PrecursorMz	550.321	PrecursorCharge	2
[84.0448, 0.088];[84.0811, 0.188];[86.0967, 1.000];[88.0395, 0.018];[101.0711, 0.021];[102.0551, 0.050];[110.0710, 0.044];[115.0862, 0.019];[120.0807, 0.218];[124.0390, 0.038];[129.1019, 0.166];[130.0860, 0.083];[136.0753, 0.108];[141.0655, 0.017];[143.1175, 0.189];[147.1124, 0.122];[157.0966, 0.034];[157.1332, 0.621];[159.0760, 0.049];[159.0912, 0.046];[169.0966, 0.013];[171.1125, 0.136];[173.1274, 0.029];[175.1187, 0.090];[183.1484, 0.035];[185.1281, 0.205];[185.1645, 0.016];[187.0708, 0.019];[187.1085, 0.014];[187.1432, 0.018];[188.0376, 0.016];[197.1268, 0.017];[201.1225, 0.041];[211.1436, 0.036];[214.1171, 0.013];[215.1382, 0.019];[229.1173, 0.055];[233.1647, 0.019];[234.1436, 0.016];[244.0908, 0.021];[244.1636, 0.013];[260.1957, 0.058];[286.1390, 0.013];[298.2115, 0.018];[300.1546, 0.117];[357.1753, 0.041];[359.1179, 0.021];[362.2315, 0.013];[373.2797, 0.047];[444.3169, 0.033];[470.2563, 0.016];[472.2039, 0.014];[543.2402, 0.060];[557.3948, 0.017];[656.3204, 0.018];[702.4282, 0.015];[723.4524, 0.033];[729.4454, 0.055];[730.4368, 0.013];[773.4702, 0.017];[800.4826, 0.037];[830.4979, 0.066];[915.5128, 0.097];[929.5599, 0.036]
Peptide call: ALDAGDIALLK
Certainty: very high, 99%
Chemical formula: C49H86N12O16 | Cleavages seen: 8 of 10 | Organism: Phaeocystis antarctica | Observed mass: 1098.627 Da | Residues the ladder does not order: A1-L2, G5-D6
What each peak is:
L/I immonium	86.0967
a2	157.1332
b2	185.1281
K-NH3 immonium	84.0811
y1-H2O	129.1019
y1	147.1124
b3	300.1546
y9	915.5128
y1-NH3	130.0860
b6	543.2402
y2	260.1957
y7	729.4454
int(LD)	229.1173
int(DA-CO)	159.0760
y3	373.2797
int(LD-CO)	201.1225
int(LDAG)	357.1753
y8	800.4826
y4	444.3169
int(DAG)	244.0908
int(DAGD)	359.1179
int(DA)	187.0708
b7	656.3204
D immonium	88.0395
int(IAL)	298.2115
y5	557.3948
int(GDI)	286.1390

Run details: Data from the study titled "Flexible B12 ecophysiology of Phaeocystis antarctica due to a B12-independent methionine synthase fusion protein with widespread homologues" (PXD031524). The sample comes from Phaeocystis antarctica. Digestion enzyme: trypsin. Instrument | Q Exactive.